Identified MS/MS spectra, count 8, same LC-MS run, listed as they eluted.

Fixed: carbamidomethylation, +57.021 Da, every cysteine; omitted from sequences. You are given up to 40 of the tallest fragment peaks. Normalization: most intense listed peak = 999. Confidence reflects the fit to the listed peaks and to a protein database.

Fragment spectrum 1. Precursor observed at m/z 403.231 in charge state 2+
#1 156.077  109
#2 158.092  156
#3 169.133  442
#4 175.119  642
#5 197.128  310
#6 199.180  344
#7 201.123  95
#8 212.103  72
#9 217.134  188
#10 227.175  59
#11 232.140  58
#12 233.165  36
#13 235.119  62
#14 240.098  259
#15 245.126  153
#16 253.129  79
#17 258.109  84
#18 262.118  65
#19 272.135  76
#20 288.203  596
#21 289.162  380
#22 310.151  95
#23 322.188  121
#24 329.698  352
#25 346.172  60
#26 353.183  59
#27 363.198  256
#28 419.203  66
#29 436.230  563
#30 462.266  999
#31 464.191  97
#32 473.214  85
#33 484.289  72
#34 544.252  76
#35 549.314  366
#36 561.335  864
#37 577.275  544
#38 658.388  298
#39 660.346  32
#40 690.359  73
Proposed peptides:
#1 FPVVTSR (99%)
Modified residues: none | Chemical formula: C37H60N10O10 | Taxon: Pseudomonas aeruginosa
Peak labels:
158.092  y1-NH3
169.133  internal PV-CO
175.119  y1
197.128  internal PV
201.123  internal VT
217.134  a2
245.126  b2
329.698  y6^2
346.172  y3-NH3
363.198  y3
462.266  y4
561.335  y5
658.388  y6

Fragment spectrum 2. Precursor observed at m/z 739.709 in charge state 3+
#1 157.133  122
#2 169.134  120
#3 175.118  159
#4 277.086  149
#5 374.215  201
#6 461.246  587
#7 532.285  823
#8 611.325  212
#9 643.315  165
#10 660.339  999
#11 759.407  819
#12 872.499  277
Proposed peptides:
#1 AIM[Oxidation]EAADKTDSPVIVQASAGAR (90%)
Modified residues: oxidation on M3 | Chemical formula: C92H157N27O34S | Taxon: Pseudomonas aeruginosa
Peak labels:
157.133  a2
175.118  y1
277.086  internal M[Oxidation]E
374.215  y4
461.246  y5
532.285  y6
643.315  y7-NH3
660.339  y7
759.407  y8
872.499  y9

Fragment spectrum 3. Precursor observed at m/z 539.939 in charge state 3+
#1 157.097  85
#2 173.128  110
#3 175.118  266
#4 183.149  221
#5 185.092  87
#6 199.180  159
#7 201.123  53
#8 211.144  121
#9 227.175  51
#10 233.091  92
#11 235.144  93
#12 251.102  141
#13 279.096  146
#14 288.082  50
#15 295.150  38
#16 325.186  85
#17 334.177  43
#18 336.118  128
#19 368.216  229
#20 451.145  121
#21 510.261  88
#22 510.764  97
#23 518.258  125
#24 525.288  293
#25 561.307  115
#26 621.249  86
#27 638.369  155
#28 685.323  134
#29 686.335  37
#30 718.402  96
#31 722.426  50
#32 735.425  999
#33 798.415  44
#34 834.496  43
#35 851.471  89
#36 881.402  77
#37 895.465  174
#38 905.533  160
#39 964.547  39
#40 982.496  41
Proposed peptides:
#1 YDGDYVAVPINVHR (99%)
Modified residues: none | Chemical formula: C73H108N20O22 | Taxon: Pseudomonas aeruginosa
Peak labels:
175.118  y1
183.149  internal PI-CO
211.144  internal PI
251.102  a2
279.096  b2
288.082  internal DGD
295.150  y2-NH3
325.186  internal PIN
334.177  internal YVA
336.118  b3
368.216  y6^2
451.145  b4
525.288  y4
638.369  y5
718.402  y6-NH3
735.425  y6
834.496  y7
905.533  y8

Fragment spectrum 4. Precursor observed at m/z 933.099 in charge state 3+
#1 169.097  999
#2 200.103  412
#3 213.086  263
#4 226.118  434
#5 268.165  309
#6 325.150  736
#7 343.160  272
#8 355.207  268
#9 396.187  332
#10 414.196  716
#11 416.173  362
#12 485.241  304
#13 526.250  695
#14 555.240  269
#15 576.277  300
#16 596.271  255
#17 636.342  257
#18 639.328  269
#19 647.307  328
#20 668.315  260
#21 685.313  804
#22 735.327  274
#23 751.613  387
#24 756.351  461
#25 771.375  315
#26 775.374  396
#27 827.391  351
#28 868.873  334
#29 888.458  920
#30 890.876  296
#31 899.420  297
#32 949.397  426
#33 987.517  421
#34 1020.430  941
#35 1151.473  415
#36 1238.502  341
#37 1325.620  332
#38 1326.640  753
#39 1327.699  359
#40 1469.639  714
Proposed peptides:
#1 [Gln->pyro-Glu]-QLHDVAQLVVNASNSSMANSDEQSNR (90%)
Modified residues: cyclisation to pyroglutamate on the N-terminus | Chemical formula: C112H181N37O45S
Peak labels:
414.196  internal DVAQ
576.277  b5
636.342  b12^2
647.307  b6
775.374  b7
888.458  b8
949.397  y8
987.517  b9
1020.430  y9
1151.473  y10
1238.502  y11

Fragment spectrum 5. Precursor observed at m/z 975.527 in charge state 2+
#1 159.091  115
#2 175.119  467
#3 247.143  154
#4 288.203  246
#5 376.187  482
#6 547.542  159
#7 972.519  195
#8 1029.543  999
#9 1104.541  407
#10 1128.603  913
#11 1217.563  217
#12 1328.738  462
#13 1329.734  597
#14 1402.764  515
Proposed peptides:
#1 FDIFVTVVGGGVSGQAGAIR (90%)
Modified residues: none | Chemical formula: C88H140N24O26 | Taxon: Pseudomonas aeruginosa
Peak labels:
175.119  y1
247.143  internal FV
288.203  y2
376.187  b3
972.519  y11
1029.543  y12
1128.603  y13
1328.738  y15
1329.734  y15 isotope

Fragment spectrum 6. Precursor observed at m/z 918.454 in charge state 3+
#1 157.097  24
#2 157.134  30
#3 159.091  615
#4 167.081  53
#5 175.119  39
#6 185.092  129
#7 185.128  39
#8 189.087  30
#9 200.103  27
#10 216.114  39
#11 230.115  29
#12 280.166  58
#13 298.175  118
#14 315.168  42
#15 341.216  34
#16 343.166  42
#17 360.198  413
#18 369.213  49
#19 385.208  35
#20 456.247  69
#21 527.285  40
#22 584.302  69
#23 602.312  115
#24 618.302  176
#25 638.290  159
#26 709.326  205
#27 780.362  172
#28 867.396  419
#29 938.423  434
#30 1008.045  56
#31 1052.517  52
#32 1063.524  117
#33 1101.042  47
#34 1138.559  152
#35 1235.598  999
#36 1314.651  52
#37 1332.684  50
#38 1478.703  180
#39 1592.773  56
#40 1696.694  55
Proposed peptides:
#1 TSVSNIFAAGDVIGWPSLASAAYDQGR (99%)
Modified residues: none | Chemical formula: C122H185N33O40 | Taxon: Pseudomonas aeruginosa
Peak labels:
157.097  internal PS-CO
157.134  internal LA-CO
159.091  Imm-W
167.081  internal PS-H2O
175.119  y1
185.092  internal PS
185.128  internal LA
189.087  b2
200.103  internal AAG
230.115  internal ASA
280.166  internal PSL-H2O
298.175  internal PSL
315.168  internal SNI
360.198  y3
369.213  internal PSLA
385.208  internal GDVI
456.247  internal PSLAS
527.285  internal PSLASA
584.302  b6-H2O
602.312  b6
618.302  y12^2
638.290  y5
709.326  y6
780.362  y7
867.396  y8
938.423  y9
1138.559  y11
1235.598  y12
1332.684  b14
1478.703  y14

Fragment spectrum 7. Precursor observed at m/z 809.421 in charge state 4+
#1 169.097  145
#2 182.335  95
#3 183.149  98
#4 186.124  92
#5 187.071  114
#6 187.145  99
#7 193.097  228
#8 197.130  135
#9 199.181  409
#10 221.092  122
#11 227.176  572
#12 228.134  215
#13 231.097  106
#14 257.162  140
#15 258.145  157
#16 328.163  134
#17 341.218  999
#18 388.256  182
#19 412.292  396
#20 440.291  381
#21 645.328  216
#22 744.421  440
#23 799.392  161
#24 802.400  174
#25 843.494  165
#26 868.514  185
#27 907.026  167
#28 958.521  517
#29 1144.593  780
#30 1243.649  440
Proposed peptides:
#1 LLNVPFTIADATTLTEAGYVGEDVENIIQK (90%)
Modified residues: none | Chemical formula: C145H232N34O49 | Taxon: Pseudomonas aeruginosa
Peak labels:
187.071  internal AD
193.097  internal GY-CO
197.130  internal VP
199.181  a2
221.092  internal GY
227.176  b2
228.134  internal LN
231.097  internal TE
257.162  y2-H2O
258.145  y2-NH3
341.218  b3
388.256  y3
412.292  a4
440.291  b4
645.328  internal PFTIAD
744.421  y6
843.494  y7
958.521  y8
1144.593  y10
1243.649  y11

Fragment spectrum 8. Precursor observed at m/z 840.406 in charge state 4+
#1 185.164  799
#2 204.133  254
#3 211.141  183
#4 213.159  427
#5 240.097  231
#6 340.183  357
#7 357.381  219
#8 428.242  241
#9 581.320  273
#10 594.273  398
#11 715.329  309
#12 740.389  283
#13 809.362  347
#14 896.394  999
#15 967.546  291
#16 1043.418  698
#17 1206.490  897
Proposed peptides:
#1 VIGETVASPLEQAITGVENMLYM[Oxidation]SSQSTSDGK (90%)
Modified residues: oxidation on M23 | Chemical formula: C141H232N36O54S2 | Taxon: Pseudomonas aeruginosa
Peak labels:
185.164  a2
204.133  y2
213.159  b2
340.183  internal PLE
594.273  y6
809.362  y8
896.394  y9
967.546  b10
1206.490  y11

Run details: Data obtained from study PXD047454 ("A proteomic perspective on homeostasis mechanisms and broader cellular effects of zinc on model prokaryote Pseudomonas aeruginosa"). Biological source: Pseudomonas aeruginosa PAO1. Proteomic study of how zinc availability affects Pseudomonas aeruginosa, comparing cultures grown in M9 minimal medium with or without 14.2 µM added Zn2+. Strain MPAO1 and a cntM knockout unable to make the zinc-complexing metabolite pseudopaline were used, with biological triplicates analysed by both DDA and DIA. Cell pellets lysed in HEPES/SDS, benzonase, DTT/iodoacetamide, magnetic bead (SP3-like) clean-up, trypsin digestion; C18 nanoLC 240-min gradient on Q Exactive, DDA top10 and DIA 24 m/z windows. Sample details: material: cells; medium: M9 minimal medium; time: 16 h (mid-log phase). Digest: trypsin. For these measurements the instrument was Q Exactive.